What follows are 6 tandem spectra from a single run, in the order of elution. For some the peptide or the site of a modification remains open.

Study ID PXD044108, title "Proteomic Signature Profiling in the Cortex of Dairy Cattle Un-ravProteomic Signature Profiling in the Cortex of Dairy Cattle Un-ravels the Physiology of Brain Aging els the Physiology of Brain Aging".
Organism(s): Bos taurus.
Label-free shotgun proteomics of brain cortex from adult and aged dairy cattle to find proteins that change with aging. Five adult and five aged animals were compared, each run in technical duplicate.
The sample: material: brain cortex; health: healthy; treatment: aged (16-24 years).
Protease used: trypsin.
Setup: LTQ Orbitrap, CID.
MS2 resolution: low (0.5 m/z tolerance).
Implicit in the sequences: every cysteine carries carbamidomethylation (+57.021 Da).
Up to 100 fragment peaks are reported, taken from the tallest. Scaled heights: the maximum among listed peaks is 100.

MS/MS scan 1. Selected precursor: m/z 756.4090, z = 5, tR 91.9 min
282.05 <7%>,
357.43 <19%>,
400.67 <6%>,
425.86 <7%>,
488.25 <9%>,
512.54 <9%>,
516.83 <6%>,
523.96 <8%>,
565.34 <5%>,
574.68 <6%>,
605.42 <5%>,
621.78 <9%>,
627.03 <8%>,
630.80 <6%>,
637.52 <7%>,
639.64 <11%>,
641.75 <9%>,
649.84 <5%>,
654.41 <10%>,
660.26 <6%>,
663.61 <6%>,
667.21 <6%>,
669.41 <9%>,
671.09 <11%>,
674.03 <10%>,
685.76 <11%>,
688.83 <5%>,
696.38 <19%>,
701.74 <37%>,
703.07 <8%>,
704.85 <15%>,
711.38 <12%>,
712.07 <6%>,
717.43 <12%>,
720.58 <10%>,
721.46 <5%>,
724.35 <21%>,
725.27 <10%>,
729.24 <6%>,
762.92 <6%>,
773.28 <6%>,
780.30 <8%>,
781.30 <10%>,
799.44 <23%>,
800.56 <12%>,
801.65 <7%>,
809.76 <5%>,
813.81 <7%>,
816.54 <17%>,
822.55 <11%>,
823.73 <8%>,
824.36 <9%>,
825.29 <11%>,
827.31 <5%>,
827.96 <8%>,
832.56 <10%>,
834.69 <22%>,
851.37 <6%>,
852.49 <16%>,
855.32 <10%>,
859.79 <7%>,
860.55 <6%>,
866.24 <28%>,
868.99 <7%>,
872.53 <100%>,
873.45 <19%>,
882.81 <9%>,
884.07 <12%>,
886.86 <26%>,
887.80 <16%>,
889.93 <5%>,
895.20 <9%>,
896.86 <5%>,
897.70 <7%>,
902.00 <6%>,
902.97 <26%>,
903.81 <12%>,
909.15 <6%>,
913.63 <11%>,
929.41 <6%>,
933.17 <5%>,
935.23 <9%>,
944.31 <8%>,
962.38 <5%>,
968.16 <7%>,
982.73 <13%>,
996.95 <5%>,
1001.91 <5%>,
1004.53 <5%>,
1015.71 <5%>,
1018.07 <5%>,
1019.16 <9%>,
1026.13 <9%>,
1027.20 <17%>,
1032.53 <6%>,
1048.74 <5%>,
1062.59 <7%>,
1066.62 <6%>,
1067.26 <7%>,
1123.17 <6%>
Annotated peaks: 696.38 (y7); 852.49 (y9 +GV); 1066.62 (b22^2); 1123.17 (b23^2 +I)
What it could be:
1. SLDGAAAVEPADRTPRPTSAPAIAPSPAAEGGVPGAPVKK via the M+1 peak (prob. 0.45)

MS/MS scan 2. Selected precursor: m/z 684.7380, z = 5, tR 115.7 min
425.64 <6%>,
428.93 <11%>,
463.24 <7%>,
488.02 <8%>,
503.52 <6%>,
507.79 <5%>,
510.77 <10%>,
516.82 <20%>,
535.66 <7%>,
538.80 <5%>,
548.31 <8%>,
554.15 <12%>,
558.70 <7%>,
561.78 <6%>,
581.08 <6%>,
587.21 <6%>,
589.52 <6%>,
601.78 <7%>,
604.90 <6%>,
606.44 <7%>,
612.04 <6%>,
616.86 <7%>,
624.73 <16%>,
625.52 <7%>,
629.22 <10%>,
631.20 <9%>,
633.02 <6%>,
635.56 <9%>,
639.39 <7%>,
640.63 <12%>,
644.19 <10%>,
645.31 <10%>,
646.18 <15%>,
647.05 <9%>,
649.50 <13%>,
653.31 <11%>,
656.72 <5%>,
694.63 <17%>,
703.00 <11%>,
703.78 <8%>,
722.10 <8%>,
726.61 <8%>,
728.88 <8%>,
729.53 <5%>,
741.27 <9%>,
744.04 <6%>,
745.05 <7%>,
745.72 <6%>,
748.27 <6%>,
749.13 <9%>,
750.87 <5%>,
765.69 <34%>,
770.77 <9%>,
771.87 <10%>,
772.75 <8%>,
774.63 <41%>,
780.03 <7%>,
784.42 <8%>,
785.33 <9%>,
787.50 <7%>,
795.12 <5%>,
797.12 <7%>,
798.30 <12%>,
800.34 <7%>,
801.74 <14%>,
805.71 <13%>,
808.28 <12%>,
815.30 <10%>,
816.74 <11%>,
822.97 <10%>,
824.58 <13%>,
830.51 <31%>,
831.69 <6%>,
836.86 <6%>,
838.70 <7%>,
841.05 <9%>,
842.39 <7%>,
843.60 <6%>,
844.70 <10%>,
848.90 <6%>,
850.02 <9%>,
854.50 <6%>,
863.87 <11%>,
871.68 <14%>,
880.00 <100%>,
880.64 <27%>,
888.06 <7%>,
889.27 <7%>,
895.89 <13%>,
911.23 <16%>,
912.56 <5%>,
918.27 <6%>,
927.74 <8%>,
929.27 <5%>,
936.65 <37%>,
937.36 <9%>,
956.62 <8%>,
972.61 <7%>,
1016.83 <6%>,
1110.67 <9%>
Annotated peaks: 972.61 (y8); 774.63 (y13^2); 880.64 (y15^2 +VL); 830.51 (b16^2); 880.00 (b17^2 +V); 936.65 (b18^2 +L); 937.36 (b9-17)
What it could be:
1. KPPDADGCLHADPDLGVLCPTGCKLQDTLVR via the M+1 peak (prob. 0.75)

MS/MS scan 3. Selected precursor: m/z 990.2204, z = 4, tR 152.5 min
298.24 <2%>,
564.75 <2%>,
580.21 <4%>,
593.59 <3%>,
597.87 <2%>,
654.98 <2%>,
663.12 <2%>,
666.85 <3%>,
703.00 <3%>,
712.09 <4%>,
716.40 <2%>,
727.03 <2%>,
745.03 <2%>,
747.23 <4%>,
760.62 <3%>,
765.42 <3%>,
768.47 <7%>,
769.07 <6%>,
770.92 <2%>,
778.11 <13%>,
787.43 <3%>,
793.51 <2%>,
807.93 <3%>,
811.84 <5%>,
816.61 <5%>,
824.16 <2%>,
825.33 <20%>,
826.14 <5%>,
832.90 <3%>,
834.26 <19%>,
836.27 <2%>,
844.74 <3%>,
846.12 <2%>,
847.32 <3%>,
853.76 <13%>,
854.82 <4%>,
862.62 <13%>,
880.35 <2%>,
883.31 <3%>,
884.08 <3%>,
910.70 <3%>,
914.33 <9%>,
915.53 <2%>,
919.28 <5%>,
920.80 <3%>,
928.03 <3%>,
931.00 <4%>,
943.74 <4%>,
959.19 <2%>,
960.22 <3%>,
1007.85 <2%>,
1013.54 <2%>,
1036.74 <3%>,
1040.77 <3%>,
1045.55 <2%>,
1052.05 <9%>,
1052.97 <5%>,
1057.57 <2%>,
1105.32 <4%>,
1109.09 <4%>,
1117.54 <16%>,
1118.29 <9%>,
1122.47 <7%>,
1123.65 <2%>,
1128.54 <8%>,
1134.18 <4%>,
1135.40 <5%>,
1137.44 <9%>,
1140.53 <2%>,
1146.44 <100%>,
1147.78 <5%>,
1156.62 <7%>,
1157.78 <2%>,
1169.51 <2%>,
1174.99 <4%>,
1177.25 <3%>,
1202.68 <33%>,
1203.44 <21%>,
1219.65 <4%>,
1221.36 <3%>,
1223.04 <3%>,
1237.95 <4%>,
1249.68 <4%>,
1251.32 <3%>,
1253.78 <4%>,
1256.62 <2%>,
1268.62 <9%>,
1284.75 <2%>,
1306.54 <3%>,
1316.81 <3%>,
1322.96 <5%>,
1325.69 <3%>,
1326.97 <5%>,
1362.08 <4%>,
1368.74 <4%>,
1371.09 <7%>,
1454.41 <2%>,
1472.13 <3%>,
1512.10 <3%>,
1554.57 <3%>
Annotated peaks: 1052.05 (y18^2); 1117.54 (y19^2 +M); 1146.44 (y20^2 +G); 1202.68 (y21^2 +I); 1325.69 (y23^2 +N(deam)M); 1554.57 (b14); 778.11 (b14^2); 1219.65 (b23^2); 825.33 (b15-18^2); 834.26 (b8 or b15^2); 1137.44 (y20-18^2 or y20-17^2)
What it could be:
1. HLIQTPSGCGEQN(deam)MIGMTPTVIAVHYLDSTDQWEK (prob. 0.55)
2. HLIQTPSGCGEQNMIGMTPTVIAVHYLDSTDQ(deam)WEK (prob. 0.10)
3. HLIQTPSGCGEQ(deam)NMIGMTPTVIAVHYLDSTDQWEK (prob. 0.10)
4. HLIQTPSGCGEQNMIGMTPTVIAVHYLDSTDQWEK via the M+1 peak (prob. 0.05)

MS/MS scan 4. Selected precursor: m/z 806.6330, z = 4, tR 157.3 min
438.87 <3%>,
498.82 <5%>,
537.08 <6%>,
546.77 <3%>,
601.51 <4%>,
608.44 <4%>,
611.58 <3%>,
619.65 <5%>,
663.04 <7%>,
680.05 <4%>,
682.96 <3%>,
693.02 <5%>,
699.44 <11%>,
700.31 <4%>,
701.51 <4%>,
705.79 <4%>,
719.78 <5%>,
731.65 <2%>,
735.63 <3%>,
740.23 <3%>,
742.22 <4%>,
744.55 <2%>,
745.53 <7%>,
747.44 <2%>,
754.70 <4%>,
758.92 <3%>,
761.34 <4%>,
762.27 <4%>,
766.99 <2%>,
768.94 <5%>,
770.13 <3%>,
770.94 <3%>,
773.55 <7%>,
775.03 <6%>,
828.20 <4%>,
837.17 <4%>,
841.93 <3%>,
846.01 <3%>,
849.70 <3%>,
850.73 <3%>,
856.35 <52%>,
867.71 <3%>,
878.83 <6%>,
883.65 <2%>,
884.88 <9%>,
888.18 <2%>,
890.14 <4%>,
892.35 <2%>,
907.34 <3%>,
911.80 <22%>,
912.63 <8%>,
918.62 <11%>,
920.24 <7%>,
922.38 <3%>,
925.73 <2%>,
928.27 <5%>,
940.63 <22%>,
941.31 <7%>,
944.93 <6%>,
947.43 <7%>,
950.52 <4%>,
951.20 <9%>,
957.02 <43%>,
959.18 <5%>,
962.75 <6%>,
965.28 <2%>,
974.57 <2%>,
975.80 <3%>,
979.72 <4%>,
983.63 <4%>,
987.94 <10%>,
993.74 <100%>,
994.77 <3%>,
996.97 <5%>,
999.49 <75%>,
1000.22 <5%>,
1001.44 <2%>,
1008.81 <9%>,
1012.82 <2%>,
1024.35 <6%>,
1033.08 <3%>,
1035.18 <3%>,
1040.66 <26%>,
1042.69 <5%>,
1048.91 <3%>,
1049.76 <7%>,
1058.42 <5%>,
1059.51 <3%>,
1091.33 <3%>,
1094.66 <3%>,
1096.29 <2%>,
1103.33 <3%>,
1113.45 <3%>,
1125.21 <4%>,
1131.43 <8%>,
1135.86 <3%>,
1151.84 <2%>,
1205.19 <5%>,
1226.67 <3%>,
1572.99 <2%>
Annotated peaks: 856.35 (y15^2); 1131.43 (y19^2); 884.88 (y22^3 +ENF); 999.49 (y25^3 +QDT); 699.44 (y18-18^3); 993.74 (y17^2 or b17^2)
What it could be:
1. NLQDTENFFQFQGDADDLKAWLQDAHR via the M+1 peak (prob. 0.45)
2. NLQDTENFFQFQGDADDLKAWLQ(deam)DAHR (prob. 0.15)
3. NLQDTENFFQFQ(deam)GDADDLKAWLQDAHR (prob. 0.15)
4. NLQDTENFFQ(deam)FQGDADDLKAWLQDAHR (prob. 0.05)

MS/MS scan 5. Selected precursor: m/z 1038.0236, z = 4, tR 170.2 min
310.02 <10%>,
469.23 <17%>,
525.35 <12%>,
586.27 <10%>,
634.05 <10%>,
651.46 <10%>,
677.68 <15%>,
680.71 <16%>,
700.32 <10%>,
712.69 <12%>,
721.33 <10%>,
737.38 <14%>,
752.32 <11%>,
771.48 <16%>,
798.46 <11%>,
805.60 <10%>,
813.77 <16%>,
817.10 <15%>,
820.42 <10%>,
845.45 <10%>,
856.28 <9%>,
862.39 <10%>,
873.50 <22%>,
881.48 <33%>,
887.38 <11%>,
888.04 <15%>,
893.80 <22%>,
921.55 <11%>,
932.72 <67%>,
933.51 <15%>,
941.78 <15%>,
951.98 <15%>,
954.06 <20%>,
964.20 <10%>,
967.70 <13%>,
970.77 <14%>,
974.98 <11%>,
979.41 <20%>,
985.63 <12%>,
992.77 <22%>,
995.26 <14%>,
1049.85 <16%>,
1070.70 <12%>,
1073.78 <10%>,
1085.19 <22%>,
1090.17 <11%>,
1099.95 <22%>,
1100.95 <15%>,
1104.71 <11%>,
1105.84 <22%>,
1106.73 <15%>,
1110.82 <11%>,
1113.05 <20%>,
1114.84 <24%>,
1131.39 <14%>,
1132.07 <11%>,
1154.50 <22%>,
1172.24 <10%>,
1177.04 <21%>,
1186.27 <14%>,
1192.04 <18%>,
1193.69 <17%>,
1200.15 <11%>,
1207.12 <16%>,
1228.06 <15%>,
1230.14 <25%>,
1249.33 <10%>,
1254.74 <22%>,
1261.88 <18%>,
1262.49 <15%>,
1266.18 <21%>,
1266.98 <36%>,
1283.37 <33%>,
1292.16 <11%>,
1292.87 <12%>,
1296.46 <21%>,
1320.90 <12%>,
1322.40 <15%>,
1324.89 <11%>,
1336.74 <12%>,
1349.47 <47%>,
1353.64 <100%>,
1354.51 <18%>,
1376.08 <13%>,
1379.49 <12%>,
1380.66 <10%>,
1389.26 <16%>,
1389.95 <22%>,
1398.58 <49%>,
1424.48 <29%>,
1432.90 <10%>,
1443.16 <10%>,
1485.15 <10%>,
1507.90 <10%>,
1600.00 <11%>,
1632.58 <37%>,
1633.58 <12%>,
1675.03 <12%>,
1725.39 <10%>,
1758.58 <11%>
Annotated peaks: 469.23 (y4); 1353.64 (y12); 1261.88 (y23^2); 1376.08 (y25^2 +DN); 1296.46 (b12); 813.77 (b15^2 +TDN); 862.39 (b16^2 +P); 1049.85 (b19^2 +DLF); 1207.12 (b22^2 +INS); 1292.16 (b24^2 +IG); 1398.58 (b26^2 +LV); 1254.74 (b23-18^2); 1354.51 (y12 iso1)
What it could be:
1. ALNEFHLGTVLTTDNPDLFINSIGLVSPVEEDNNPQPK via the M+1 peak (prob. 0.45)
2. ALNEFHLGTVLTTDNPDLFIN(deam)SIGLVSPVEEDNNPQPK (prob. 0.25)

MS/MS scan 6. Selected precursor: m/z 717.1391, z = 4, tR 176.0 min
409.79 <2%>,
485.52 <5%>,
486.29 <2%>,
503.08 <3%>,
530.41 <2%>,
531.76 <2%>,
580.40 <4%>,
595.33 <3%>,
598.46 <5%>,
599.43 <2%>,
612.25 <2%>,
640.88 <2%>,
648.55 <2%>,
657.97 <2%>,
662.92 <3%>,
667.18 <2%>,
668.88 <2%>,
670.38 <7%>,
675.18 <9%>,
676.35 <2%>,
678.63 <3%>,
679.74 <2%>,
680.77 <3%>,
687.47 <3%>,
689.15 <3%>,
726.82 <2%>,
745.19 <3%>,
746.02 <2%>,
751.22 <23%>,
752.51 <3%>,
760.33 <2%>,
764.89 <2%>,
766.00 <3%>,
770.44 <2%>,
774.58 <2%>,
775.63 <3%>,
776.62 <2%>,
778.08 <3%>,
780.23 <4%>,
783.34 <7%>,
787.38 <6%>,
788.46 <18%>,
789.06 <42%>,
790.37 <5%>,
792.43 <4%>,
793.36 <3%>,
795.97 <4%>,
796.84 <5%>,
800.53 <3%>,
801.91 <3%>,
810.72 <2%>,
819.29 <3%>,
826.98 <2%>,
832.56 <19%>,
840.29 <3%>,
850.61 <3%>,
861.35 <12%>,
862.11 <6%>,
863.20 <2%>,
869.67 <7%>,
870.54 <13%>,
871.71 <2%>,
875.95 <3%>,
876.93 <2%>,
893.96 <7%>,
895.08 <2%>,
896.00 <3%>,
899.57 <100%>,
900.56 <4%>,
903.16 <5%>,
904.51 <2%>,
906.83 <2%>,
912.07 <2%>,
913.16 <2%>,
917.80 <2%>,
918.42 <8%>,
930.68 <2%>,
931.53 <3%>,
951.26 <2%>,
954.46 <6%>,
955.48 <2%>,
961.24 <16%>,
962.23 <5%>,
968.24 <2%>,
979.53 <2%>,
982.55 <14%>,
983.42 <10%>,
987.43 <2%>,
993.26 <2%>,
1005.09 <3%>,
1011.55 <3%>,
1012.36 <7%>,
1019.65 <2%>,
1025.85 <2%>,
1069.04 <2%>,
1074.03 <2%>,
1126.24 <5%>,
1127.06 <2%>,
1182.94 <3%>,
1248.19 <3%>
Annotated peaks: no assignments
What it could be: not identified